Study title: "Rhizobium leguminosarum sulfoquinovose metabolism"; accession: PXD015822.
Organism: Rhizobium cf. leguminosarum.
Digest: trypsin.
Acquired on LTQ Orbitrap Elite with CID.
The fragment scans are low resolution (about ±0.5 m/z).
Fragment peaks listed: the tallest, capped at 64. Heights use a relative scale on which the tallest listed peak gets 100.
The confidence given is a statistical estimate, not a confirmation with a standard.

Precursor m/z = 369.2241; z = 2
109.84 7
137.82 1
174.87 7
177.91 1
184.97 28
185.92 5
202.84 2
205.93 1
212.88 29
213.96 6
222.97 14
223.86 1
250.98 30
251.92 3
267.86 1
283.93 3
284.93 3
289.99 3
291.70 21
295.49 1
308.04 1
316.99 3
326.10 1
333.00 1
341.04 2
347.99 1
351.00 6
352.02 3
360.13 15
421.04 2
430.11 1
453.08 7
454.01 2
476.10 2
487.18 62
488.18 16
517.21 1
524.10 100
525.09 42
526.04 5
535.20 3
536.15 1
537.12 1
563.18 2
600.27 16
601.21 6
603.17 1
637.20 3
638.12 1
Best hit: HLGLAAR
Confidence: 98%
Elemental formula: C32H56N12O8
Monoisotopic mass: 736.4344 Da
Precursor error: -1.0 ppm
Bond coverage: 4 of 6
Observed mass: 736.434 Da
Stretches of unproven order: G3-L4
Ions assigned: y1 at 174.87 | a2 at 222.97 | b2 at 250.98 | b3-H2O at 289.99 | y3 at 316.99 | p-H2O^2 at 360.13 | b4 at 421.04 | y5 at 487.18 | y5 M+1 at 488.18 | a6 at 535.20 | b6 at 563.18 | y6 at 600.27 | y6 M+1 at 601.21